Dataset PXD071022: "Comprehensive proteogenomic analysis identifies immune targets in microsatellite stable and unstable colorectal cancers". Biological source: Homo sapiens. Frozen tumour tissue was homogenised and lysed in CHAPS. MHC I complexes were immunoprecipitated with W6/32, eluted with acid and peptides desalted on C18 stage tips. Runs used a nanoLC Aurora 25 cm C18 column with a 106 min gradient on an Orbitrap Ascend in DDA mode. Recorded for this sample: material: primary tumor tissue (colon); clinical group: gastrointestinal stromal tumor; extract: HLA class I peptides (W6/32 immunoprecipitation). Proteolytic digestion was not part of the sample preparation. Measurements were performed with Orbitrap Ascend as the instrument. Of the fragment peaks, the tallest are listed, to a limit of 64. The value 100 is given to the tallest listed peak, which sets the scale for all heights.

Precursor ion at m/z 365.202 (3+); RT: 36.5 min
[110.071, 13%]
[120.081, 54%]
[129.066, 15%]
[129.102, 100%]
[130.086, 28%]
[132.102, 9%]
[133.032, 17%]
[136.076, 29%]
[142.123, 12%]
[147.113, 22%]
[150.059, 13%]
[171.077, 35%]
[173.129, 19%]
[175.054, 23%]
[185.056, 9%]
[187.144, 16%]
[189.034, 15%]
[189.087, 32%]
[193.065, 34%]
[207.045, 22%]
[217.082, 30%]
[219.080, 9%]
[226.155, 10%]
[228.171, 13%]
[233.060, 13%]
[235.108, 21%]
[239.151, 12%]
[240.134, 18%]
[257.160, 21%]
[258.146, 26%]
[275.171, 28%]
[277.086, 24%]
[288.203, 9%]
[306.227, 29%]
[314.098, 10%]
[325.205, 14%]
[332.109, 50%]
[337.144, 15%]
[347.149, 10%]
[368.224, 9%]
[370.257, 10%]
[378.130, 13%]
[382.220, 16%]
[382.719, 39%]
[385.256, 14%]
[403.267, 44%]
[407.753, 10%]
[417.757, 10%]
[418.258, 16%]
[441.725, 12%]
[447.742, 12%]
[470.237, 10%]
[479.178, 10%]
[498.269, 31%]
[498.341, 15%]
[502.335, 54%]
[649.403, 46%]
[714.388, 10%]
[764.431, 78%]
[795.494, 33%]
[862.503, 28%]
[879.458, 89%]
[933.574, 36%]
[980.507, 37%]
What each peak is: [(120.081, "immonium F"), (129.102, "y1-H2O+"), (130.086, "y1-NH3+"), (147.113, "y1+"), (187.144, "a2+"), (257.160, "y2-H2O+"), (258.146, "y2-NH3+"), (275.171, "y2+"), (314.098, "internal TDD-H2O"), (325.205, "y5++"), (332.109, "internal TDD"), (378.130, "internal DDF"), (382.719, "y6++"), (385.256, "y3-H2O+"), (403.267, "y3+"), (479.178, "internal TDDF"), (502.335, "y4+"), (649.403, "y5+"), (764.431, "y6+"), (879.458, "y7+"), (980.507, "y8+")]
Putative peptide: ITDDFVKQK
Chance of being right: 0.99
Alternatives: none in contention
Modifications: none
Elemental formula: C49H80N12O16
Calculated monoisotopic mass: 1092.5815 Da
Backbone bonds with an ion: 8 of 8
Measured neutral mass: 1092.584 Da
Residues the ladder does not order: none